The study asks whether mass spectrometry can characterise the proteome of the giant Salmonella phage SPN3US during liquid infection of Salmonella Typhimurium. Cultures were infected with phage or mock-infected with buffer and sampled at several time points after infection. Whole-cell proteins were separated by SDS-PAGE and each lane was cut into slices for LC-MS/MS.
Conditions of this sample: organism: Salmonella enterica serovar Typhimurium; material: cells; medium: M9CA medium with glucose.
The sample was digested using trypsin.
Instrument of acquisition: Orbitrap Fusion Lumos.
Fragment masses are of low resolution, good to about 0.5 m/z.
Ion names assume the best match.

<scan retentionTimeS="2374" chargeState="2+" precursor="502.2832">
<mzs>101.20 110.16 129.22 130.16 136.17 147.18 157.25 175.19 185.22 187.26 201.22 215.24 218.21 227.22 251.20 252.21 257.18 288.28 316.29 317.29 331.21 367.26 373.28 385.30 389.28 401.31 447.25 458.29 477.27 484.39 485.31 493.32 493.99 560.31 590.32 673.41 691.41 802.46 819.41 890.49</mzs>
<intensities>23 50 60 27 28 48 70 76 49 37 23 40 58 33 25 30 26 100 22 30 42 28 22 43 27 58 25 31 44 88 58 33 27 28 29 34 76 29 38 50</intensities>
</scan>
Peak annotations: 147.18 is y1 | 218.21 is y2 | 317.29 is y3 | 477.27 is y4 | 590.32 is y5 | 691.41 is y6 | 819.41 is y7 | 890.49 is y8 | 185.22 is b2 | 129.22 is y1-H2O | 201.22 is y2-NH3 | 802.46 is y7-NH3 | 157.25 is a2 | 493.32 is precursor-H2O²⁺
Candidate: LAQTIC[+57.0215]VAK
Assignment confidence: 0.99
Formula: C43H78N12O13S
Theoretical neutral mass: 1002.5532 Da
Precursor error: -1.3 ppm
Share of listed intensity explained: 38%
Precursor neutral mass: 1002.552 Da